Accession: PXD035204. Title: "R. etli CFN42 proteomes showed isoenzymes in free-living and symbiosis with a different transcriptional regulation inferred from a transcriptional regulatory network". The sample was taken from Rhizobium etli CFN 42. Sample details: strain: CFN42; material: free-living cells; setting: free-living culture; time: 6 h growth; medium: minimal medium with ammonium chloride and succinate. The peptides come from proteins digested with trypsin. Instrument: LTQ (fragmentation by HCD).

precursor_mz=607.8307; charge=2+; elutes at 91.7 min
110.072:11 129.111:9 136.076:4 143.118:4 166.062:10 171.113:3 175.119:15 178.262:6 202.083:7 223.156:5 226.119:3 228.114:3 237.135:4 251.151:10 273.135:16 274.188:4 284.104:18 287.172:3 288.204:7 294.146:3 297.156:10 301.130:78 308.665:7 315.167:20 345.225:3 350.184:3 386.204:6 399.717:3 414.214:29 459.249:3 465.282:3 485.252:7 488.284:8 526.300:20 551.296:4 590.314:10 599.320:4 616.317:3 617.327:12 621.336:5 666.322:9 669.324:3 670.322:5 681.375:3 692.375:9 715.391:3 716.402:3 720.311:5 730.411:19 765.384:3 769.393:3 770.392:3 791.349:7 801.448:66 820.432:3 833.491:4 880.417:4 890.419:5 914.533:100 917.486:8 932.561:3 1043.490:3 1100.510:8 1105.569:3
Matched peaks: 175.119 [y1] | 488.284 [y4] | 617.327 [y5] | 730.411 [y6] | 801.448 [y7] | 914.533 [y8] | 526.300 [y9(2+)] | 301.130 [b2] | 414.214 [b3] | 485.252 [b4] | 273.135 [a2] | 599.320 [precursor-NH3(2+)] | 223.156 [int. HL-CO] | 251.151 [int. HL] | 110.072 [immonium H] | 136.076 [immonium Y]
Leading candidate: YHLAIEAIER
Certainty: almost certain
Modified residues: none | Error: +1.1 ppm | Share of listed intensity explained: 61% | Bond coverage: 7 of 9 | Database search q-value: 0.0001